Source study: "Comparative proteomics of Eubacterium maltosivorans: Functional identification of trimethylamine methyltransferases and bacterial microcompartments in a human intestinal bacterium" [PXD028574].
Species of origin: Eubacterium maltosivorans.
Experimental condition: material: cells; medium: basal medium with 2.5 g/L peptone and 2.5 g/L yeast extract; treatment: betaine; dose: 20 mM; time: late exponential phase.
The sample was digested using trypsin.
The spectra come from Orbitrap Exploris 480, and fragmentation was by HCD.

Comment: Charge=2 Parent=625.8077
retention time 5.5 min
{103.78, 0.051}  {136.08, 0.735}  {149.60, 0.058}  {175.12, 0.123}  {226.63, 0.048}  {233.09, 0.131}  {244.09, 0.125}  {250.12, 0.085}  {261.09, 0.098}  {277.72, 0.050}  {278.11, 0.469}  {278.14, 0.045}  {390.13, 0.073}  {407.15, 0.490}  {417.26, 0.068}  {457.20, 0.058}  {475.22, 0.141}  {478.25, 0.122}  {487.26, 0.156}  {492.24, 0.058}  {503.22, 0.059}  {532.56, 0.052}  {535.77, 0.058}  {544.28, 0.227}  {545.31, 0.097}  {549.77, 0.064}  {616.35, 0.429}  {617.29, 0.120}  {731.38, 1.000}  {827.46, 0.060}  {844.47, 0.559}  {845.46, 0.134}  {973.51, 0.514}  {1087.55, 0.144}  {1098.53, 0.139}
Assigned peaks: y1 (175.12), y3 (417.26), y4 (545.31), y5 (616.35), y6 (731.38), y7 (844.47), y8 (973.51), y8²⁺ (487.26), y9 (1087.55), y9²⁺ (544.28), b2 (278.11), b3 (407.15), y8-H2O²⁺ (478.25), b2-NH3 (261.09), b3-NH3 (390.13), b4-NH3 (503.22), a2 (250.12), int. NE (244.09), immonium Y (136.08)
Candidate: YNEIDAQNKR (0.99)
PTMs: none; Monoisotopic mass: 1249.6051 Da; Share of listed intensity explained: 81%; Bond coverage: 8 of 9; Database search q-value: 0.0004; Protein match: YicC family protein (CPZ25_006725, A0A4P9C8D9); Order not shown by the fragments: N8-K9